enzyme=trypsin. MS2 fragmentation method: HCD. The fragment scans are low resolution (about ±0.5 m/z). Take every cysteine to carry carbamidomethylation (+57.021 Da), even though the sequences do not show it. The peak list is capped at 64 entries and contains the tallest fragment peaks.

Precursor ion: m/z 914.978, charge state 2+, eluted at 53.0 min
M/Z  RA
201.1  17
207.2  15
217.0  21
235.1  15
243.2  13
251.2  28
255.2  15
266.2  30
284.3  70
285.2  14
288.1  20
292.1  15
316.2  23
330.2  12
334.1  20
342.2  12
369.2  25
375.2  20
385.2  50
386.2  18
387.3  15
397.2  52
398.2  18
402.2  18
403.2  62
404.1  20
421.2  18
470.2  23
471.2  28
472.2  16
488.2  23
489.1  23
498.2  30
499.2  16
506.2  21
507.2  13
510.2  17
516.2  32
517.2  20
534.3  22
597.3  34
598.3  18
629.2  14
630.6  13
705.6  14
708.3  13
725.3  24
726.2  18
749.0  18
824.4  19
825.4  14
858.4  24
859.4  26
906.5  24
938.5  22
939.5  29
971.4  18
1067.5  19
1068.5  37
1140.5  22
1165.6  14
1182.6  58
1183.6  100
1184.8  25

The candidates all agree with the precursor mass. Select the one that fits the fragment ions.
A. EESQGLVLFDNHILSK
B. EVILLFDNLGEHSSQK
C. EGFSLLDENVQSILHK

C, sequence EGFSLLDENVQSILHK.

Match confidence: 99%
Matched peaks:
y2+	284.3
b4-H2O+	403.2
y10+	1182.6
y3+	397.2
y5+	597.3
b5-H2O+	516.2
y2-H2O+	266.2
y6+	725.3
y8+	938.5
b5+ or y9++	534.3
a5+	506.2
b4-H2O+ iso1	404.1
b3+	334.1
y7+	824.4
y9+	1067.5
b4+	421.2
y3+ iso1	398.2
y4+	510.2
b6-H2O+	629.2
y10-NH3+	1165.6
y6-NH3+	708.3